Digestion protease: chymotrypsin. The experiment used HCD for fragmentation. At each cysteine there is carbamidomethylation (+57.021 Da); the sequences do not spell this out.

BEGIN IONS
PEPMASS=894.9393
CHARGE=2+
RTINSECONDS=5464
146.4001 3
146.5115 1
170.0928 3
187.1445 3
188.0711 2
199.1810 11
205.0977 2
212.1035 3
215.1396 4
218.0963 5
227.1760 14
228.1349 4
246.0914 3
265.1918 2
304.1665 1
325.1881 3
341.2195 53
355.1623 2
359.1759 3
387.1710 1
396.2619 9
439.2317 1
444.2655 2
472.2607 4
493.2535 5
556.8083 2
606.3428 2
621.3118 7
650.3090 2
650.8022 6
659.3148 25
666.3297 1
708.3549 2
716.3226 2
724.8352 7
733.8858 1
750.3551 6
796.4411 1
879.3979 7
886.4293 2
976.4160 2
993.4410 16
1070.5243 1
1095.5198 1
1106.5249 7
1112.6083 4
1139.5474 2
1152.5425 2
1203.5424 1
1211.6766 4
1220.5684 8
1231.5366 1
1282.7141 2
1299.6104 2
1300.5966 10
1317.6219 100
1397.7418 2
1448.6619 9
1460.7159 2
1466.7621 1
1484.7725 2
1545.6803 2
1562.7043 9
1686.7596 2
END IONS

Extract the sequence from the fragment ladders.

The uncharged mass of the precursor at m/z 894.9393 (2+) is 1787.864 Da.

The y series is read from the C-terminus and starts from water plus a proton (19.018):
y(n) 493.2535: +474.2357 = residues left unassigned
y(n) 621.3118: +128.0583 = Q
y(n) 750.3551: +129.0433 = E
y(n) 879.3979: +129.0428 = E
y(n) 993.4410: +114.0431 = N
y(n) 1106.5249: +113.0839 = L/I
y(n) 1220.5684: +114.0435 = N
y(n) 1317.6219: +97.0535 = P
y(n) 1448.6619: +131.0400 = M
y(n) 1562.7043: +114.0424 = N
Whole peptide (MH+) minus the last y ion: 226.17 = a mass that would fit L/I + L/I

Stepping through the b ions from the N-terminus, beginning from a proton (1.007):
b2 227.1760: +226.1687 = a mass that would fit L/I + L/I
b3 341.2195: +114.0435 = N
b4 472.2607: +131.0412 = M
b(n) 796.4411: +324.1804 = residues left unassigned

That gives (226.1687 Da)NMPNLNEEQ(474.2357 Da); these steps do not settle the rest. L is written for L/I.

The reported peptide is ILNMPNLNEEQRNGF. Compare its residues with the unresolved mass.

Gap 226.1687 -> IL (226.168)
Gap 474.2357 -> RNGF (474.234)
The peptide's calculated mass is 1787.862 Da.

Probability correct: 0.99
Labelled peaks: 1317.6219 y11, 341.2195 b3, 659.3148 y11²⁺, 993.4410 y8, 227.1760 b2, 199.1810 a2, 1300.5966 y11-NH3, 1448.6619 y12, 1562.7043 y13, 1220.5684 y10, 1106.5249 y9, 724.8352 y12²⁺, 621.3118 y5, 879.3979 y7, 650.8022 y11-NH3²⁺, 750.3551 y6, 493.2535 y4, 218.0963 int(NM-CO), 228.1349 int(LN), 472.2607 b4, 359.1759 int(LNM), 212.1035 int(PN), 246.0914 int(NM), 325.1881 int(PNL), 205.0977 y2-H2O, 1299.6104 y11-H2O, 444.2655 a4, 716.3226 y12-NH3²⁺, 976.4160 y8-NH3, 650.3090 y11-H2O²⁺, 886.4293 prec-NH3²⁺, 1545.6803 y13-NH3, 666.3297 b6-NH3, 439.2317 int(PNLN), 796.4411 b7, 1203.5424 y10-NH3